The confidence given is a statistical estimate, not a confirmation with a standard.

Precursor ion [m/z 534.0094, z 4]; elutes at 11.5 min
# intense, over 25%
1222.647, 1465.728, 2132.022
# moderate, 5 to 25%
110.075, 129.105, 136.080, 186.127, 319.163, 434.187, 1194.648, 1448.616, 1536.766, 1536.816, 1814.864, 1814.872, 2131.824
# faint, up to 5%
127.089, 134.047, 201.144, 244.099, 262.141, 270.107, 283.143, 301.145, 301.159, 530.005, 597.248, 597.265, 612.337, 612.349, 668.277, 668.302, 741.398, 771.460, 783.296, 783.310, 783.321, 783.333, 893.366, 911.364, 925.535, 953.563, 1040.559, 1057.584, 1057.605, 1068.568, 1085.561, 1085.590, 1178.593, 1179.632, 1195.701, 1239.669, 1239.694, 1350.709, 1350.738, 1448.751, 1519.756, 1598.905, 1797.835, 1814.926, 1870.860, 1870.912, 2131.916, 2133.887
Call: GPDGRLLRGHDQYAYDGKD
Est. probability: 90%
Molecular formula: C91H137N29O31; Theoretical neutral mass: 2132.0035 Da; Matched intensity: 21%; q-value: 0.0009; Protein's organism: Homo sapiens; Neutral mass: 2132.008 Da; Residues whose order the peaks leave open: G1-D3, G4-Y13
Labelled peaks: y(1) = 134.047, y(2) = 262.141, y(3) = 319.163, y(4) = 434.187, y(5) = 597.248, y(6) = 668.277, b(3) = 270.107, b(13) = 1465.728, b(14) = 1536.766, b(16) = 1814.864, y(3)-H2O = 301.145, b(14)-NH3 = 1519.756, b(16)-NH3 = 1797.835, a(2) = 127.089

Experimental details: Biological source: Homo sapiens. The sample: run type: fraction series; strain: IHW09100; material: HLA-homozygous B lymphoblastoid cells; medium: RPMI with 15% fetal bovine serum and sodium pyruvate; extract: HLA-DQ-bound peptides (SPVL3 antibody affinity eluate); fraction: RP-HPLC fraction 19. No protease was added before measurement. The measurements were made on TripleTOF 5600.